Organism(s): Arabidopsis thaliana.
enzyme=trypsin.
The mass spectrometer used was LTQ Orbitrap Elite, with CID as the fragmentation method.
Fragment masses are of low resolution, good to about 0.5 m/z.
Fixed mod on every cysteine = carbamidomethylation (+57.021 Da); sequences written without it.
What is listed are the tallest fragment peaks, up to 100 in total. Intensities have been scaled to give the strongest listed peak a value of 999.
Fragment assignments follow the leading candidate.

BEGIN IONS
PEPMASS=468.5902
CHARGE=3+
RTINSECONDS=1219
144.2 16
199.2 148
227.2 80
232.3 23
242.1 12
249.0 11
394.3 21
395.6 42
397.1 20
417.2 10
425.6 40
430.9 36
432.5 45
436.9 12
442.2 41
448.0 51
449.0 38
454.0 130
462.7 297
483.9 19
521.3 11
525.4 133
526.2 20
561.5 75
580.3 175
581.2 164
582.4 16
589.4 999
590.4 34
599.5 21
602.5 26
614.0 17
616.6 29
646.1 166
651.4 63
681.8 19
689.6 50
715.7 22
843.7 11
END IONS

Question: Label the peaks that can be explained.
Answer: 199.2 -> a2+ | 227.2 -> b2+ | 525.4 -> y9++ | 561.5 -> y5+ | 580.3 -> y10-H2O++ | 589.4 -> y10++ | 599.5 -> b5-NH3+ | 616.6 -> b5+ | 646.1 -> y11++ | 689.6 -> y6+ | 715.7 -> b6+ | 843.7 -> b7+

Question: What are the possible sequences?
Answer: {"ILQM[+15.9949]NVKPETSK": 0.99}

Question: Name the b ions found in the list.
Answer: b2, b5, b6 and b7.

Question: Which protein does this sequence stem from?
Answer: Phenylalanine--tRNA ligase beta subunit, cytoplasmic (At1g72550, Q9SGE9), residues 106 to 117.

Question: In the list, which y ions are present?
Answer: y5, y6, y9, y10 and y11.